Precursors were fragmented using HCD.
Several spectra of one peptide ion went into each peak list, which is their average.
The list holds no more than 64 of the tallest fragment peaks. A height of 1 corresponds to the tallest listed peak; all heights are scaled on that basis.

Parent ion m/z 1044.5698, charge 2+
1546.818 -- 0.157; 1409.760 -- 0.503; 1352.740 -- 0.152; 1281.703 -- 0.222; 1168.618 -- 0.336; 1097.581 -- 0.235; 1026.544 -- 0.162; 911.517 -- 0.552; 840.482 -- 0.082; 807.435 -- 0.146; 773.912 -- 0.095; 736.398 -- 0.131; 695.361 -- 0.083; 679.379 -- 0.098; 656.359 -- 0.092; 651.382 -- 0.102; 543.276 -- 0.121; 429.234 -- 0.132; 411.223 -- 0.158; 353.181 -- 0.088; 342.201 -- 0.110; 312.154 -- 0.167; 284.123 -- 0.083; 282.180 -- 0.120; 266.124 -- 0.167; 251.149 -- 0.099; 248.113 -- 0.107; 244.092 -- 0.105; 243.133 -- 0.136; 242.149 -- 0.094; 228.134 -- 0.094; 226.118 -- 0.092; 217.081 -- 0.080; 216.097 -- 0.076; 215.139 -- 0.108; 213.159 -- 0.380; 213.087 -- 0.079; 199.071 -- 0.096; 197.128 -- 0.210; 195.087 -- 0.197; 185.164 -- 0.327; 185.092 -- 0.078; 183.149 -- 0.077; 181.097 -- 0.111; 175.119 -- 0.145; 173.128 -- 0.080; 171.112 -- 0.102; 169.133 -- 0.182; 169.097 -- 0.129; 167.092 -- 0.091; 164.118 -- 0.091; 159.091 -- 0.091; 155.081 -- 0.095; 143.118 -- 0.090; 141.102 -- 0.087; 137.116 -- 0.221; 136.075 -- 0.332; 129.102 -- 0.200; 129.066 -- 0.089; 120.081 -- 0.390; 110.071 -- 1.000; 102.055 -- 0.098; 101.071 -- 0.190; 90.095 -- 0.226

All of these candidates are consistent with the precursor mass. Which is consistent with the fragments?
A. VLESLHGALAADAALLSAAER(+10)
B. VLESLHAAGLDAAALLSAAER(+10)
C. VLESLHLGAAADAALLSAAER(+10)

Answer: A
Matched ions (b and y): 18 for A, 12 for B and 14 for C.

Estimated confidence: very strong, 99%
Explained peaks:
101.071 → internal-GA-CO
102.055 → imm E
110.071 → imm H
129.066 → internal-GA
167.092 → internal-HG-CO
185.164 → a2
195.087 → internal-HG
199.071 → internal-ES-H2O
213.159 → b2
215.139 → internal-LE-CO
217.081 → internal-ES
242.149 → internal-GAL
243.133 → internal-LE
251.149 → internal-LH
266.124 → internal-HGA
342.201 → b3
411.223 → b4-H2O
429.234 → b4
543.276 → y5
651.382 → a6
656.359 → y6
679.379 → b6
736.398 → b7
773.912 → y16++
807.435 → b8
840.482 → y8
911.517 → y9
1026.544 → y10
1097.581 → y11
1168.618 → y12
1281.703 → y13
1352.740 → y14
1409.760 → y15
1546.818 → y16